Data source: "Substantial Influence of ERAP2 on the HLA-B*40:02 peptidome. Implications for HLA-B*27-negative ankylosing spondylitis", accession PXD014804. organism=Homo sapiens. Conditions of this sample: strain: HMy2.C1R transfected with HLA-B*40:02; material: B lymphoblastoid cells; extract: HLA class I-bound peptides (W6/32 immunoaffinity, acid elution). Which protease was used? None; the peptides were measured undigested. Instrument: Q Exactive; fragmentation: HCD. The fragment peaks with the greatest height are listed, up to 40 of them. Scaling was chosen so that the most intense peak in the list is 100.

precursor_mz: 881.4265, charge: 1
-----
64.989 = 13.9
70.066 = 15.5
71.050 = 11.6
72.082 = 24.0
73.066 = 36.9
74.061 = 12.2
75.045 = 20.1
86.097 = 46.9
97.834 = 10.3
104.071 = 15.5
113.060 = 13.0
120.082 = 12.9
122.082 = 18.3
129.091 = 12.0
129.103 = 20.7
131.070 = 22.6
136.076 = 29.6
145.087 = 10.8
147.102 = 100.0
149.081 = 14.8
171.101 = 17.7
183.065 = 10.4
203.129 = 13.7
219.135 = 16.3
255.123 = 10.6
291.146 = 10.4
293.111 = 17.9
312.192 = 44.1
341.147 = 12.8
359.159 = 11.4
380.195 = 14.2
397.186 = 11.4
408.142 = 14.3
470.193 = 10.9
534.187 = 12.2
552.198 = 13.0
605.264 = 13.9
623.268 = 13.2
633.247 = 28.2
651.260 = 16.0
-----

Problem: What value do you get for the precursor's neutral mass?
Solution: First m/z − 1.00728, then × 1: 880.419 Da.

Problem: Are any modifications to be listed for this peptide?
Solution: The answer is no.

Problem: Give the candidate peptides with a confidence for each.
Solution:
  YEDGSVVL (prob. 98%)

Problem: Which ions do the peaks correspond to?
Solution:
293.111  b2
408.142  b3
552.198  b5
651.260  b6
534.187  b5-H2O
633.247  b6-H2O
623.268  a6
359.159  internal-DGSV
72.082  V immonium
86.097  L/I immonium
136.076  Y immonium

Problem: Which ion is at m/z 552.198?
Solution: m/z 552.198 is labelled b5, which refers to the first 5 residues (YEDGS), charge 1+.